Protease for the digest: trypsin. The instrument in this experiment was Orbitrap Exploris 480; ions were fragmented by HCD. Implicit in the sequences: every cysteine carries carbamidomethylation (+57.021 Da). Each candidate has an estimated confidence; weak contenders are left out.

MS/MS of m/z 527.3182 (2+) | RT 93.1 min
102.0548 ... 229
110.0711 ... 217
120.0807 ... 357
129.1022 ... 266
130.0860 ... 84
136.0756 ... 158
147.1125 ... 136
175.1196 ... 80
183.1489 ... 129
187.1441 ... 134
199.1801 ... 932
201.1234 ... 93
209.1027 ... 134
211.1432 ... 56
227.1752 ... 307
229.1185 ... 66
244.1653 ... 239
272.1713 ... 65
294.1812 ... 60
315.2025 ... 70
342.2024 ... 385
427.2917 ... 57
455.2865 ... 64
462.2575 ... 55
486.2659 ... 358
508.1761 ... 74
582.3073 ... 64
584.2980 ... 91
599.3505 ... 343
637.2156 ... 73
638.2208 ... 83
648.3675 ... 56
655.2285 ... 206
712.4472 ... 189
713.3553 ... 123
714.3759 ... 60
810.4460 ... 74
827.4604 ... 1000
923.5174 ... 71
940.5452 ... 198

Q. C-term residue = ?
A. Lysine (K)

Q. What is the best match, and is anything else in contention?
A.
- LLDLLGNAPK, probability 99%

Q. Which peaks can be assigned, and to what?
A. y1 (147.1125) | y2 (244.1653) | y3 (315.2025) | y5 (486.2659) | y6 (599.3505) | y8 (827.4604) | y9 (940.5452) | b2 (227.1752) | b3 (342.2024) | b4 (455.2865) | y1-H2O (129.1022) | y1-NH3 (130.0860) | y9-NH3 (923.5174) | a2 (199.1801) | a4 (427.2917) | int. LD-CO (201.1234) | int. LD (229.1185)

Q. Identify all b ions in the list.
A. b2, b3 and b4.

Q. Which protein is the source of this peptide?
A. Oxidoreductase (RL4586, Q1MAG9, Rhizobium johnstonii), residues 98 to 107; it is shared, with other genes numbering 16.

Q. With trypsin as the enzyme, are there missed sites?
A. The peptide contains none.

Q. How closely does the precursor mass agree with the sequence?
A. The expected m/z is 527.3188, making the error -1.1 ppm.